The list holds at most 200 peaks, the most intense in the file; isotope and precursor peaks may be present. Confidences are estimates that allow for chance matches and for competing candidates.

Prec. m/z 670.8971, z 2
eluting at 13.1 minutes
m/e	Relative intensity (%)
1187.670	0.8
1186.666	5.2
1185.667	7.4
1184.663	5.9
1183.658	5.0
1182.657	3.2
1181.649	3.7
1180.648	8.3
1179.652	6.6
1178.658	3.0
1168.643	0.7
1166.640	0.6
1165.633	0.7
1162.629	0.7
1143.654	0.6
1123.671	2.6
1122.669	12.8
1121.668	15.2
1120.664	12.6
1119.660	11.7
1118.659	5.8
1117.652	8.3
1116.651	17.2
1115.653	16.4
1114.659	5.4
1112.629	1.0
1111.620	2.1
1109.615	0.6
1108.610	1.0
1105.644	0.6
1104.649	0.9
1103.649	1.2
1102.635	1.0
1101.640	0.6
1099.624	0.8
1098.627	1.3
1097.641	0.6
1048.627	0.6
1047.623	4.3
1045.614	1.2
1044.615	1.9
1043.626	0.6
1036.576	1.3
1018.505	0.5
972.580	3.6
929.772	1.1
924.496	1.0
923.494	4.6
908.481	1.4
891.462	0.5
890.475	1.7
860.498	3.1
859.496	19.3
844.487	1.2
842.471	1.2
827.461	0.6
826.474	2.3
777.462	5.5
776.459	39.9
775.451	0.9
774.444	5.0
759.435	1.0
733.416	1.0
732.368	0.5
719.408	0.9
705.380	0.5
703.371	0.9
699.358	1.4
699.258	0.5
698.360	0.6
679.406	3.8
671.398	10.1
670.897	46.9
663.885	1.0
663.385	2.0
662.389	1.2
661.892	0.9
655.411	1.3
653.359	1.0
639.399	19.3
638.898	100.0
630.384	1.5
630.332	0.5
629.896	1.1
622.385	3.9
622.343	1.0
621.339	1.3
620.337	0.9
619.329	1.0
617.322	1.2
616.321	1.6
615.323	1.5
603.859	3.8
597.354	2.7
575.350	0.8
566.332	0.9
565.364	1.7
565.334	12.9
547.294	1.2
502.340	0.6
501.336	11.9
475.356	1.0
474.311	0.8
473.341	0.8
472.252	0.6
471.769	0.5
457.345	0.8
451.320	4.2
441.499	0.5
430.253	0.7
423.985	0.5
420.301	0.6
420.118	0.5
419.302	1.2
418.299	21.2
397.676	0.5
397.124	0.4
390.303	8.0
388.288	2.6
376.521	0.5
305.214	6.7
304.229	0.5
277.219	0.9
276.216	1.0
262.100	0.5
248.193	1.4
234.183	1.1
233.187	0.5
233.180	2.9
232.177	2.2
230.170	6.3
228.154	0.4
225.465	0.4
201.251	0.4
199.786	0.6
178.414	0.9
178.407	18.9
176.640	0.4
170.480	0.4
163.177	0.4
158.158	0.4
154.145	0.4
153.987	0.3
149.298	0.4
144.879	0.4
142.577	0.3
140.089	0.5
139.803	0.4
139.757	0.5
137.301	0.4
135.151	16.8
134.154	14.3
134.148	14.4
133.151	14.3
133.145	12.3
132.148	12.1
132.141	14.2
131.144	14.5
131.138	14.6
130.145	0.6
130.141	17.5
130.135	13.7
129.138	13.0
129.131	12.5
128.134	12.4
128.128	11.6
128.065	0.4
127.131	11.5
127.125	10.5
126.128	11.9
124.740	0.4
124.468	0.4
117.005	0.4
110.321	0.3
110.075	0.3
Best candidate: (tmtpro)-LM(ox)PGGNK(tmtpro)
Probability: 99%
Modified residues: a TMTpro tag on the N-terminus, oxidation on M2 and a TMTpro tag on K7
Elemental formula: C46[13C]14H103N11[15N]4O16S
Calculated monoisotopic mass: 1339.7779 Da
Precursor mass error: +1.3 ppm
Backbone bonds with an ion: 6 of 6
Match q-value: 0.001
Species: Homo sapiens
Cleavage: one end was not made by the enzyme
Fragment assignments:
| m/z | ion |
|---|---|
| 126.128 | tag reporter |
| 127.125 | tag reporter |
| 127.131 | tag reporter |
| 128.128 | tag reporter |
| 128.134 | tag reporter |
| 129.131 | tag reporter |
| 129.138 | tag reporter |
| 130.135 | tag reporter |
| 130.141 | tag reporter |
| 130.145 | tag reporter |
| 131.138 | tag reporter |
| 131.144 | tag reporter |
| 132.141 | tag reporter |
| 132.148 | tag reporter |
| 133.145 | tag reporter |
| 133.151 | tag reporter |
| 134.148 | tag reporter |
| 134.154 | tag reporter |
| 135.151 | tag reporter |
| 305.214 | cleaved tag |
| 390.303 | a1 |
| 418.299 | b1 |
| 419.302 | b1 M+1 |
| 420.301 | b1 M+2 |
| 451.320 | y1 |
| 501.336 | b2-CH4SO |
| 502.340 | b2-CH4SO M+1 |
| 565.334 | b2 |
| 565.364 | y2 |
| 622.385 | y3 |
| 638.898 | prec-CH4SO²⁺ |
| 639.399 | prec-CH4SO²⁺ M+1 |
| 655.411 | b4-CH4SO |
| 661.892 | prec-H2O²⁺ |
| 662.389 | b3 |
| 670.897 | prec²⁺ |
| 671.398 | prec²⁺ M+1 |
| 679.406 | y4 |
| 719.408 | b4 |
| 759.435 | y5-NH3 |
| 776.459 | y5 |
| 777.462 | y5 M+1 |
| 826.474 | b6-CH4SO |
| 859.496 | y6-CH4SO |
| 860.498 | y6-CH4SO M+1 |
| 890.475 | b6 |
| 923.494 | y6 |
| 924.496 | y6 M+1 |

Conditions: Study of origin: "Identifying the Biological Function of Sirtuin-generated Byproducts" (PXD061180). Species: Homo sapiens. Recorded for this sample: strain: HCT116; material: cell lysate; extract: soluble fraction after 48-58 °C heat gradient; multiplexed treatments: water control, O-acetyl-ADP-ribose, ADP-ribose, nicotinamide, NAD, AMP (1 mM each). The peptides come from proteins digested with trypsin. MS/MS on Orbitrap Fusion Lumos, fragmentation by HCD.